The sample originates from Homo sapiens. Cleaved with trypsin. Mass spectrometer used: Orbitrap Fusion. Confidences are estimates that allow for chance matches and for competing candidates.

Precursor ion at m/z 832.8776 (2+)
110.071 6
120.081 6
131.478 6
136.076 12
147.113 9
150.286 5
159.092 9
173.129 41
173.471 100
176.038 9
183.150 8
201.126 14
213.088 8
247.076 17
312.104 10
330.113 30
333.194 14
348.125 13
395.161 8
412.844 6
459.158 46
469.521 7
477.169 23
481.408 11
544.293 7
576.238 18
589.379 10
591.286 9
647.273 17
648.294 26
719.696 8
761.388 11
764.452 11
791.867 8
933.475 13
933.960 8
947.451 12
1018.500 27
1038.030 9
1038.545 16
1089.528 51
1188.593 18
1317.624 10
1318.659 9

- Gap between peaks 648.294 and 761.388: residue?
  Gap 113.094: leucine or isoleucine (L/I), residue mass 113.084.

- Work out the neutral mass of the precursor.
  A neutral mass of 1663.741 Da follows from (m/z − 1.00728) × 2.

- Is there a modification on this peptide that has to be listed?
  Yes. Modification(s): formylation on the N-terminus and oxidation on M1.

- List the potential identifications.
  [Formyl]-M[Oxidation]ATEVAADALGEEWK
Reliability: 0.90

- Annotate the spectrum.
  y10 1089.528, b4-H2O 459.158, b3-H2O 330.113, y9 1018.500, y5 648.294, b4 477.169, y11 1188.593, b5 576.238, b2 247.076, b6 647.273, y2 333.194, b3 348.125, y8 947.451, y6 761.388, y12 1317.624, y4 591.286, b1 176.038, y1 147.113, W immonium 159.092